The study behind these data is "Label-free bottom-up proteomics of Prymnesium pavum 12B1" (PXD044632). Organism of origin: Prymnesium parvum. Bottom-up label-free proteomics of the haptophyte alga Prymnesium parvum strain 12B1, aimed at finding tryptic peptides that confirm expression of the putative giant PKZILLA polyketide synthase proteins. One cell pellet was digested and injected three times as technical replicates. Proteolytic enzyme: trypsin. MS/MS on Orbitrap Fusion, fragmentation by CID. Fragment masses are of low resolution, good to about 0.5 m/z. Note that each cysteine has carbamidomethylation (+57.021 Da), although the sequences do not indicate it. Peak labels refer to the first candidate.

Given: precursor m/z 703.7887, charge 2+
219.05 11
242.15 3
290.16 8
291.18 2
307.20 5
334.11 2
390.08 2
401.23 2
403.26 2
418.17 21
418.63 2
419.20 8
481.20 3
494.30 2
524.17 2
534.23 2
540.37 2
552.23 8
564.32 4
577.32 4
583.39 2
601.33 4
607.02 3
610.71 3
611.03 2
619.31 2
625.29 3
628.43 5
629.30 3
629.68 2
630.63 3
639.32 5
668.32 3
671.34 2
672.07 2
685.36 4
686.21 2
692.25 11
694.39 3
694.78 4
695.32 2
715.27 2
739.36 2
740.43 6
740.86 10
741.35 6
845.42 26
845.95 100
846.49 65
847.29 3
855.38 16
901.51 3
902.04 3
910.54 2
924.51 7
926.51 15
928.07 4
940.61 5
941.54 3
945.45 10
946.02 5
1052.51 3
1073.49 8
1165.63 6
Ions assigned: [(577.32, "y_5"), (692.25, "y_6"), (855.38, "y_7"), (926.51, "y_8"), (1073.49, "y_9"), (668.32, "y_11++"), (334.11, "b_3"), (481.20, "b_4"), (552.23, "b_5"), (715.27, "b_6"), (945.45, "b_8"), (534.23, "b_5-H2O"), (524.17, "a_5"), (694.78, "precursor-H2O++")]
Sequence: ADM[Oxidation]FAYDDSIDK, near certain
Molecular formula: C60H87N13O24S; Error: -5.6 ppm; Bond coverage: 7 of 11; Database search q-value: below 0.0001; From protein: phosphoglucomutase (alpha-D-glucose-1,6-bisphosphate-dependent) (AB1Y20_004914, A0AB34J0L0)